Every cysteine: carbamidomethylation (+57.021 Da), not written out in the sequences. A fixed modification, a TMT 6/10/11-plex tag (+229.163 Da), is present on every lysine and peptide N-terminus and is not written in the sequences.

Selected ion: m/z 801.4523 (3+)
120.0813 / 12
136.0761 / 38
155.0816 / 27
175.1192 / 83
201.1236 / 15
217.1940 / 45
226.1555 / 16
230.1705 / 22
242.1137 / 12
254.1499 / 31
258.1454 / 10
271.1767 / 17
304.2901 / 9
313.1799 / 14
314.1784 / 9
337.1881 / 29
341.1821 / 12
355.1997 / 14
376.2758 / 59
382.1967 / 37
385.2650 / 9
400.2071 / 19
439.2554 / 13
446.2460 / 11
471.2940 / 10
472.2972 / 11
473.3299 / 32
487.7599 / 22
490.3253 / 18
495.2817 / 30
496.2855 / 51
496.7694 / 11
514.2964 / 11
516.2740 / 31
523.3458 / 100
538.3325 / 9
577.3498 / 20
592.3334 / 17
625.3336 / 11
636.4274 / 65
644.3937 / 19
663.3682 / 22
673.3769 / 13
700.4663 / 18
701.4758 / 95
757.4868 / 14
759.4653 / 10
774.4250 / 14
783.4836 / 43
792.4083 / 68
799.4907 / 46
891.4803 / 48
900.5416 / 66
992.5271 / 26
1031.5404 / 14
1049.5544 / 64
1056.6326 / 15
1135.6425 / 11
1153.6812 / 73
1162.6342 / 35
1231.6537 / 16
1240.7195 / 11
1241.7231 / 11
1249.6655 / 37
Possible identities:
1) NTFAEVTGLSPGVTYLFK	secure
PTMs: only the fixed ones
Molecular formula: C107[13C]8H178N22[15N]2O31
Theoretical neutral mass: 2401.3299 Da
Intensity explained: 56%
Bond coverage: 14 of 17
Organism: Rattus norvegicus
Residues the ladder does not order: N1-F3, G12-V13
Matched peaks:
imm F	120.0813
imm Y	136.0761
internal PG	155.0816
internal VT	201.1236
cleaved tag	230.1705
internal SPG	242.1137
internal PGV	254.1499
internal VTG	258.1454
internal SPGV	341.1821
internal GLSP	355.1997
y1	376.2758
y2	523.3458
y8^2+	577.3498
b3	592.3334
y3	636.4274
b4	663.3682
b5	792.4083
y4	799.4907
b6	891.4803
y5	900.5416
b7	992.5271
b8-18	1031.5404
b8	1049.5544
y7	1056.6326
y8	1153.6812
b9	1162.6342
b10-18	1231.6537
y9	1240.7195
y9 isotope	1241.7231
b10	1249.6655

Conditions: The material is from Rattus norvegicus. Sample conditions: material: adenohypophysis; multiplexed conditions: negative control and GnRH (gonadorelin) treated. The digestion used trypsin. MS/MS on Q Exactive HF, fragmentation by HCD.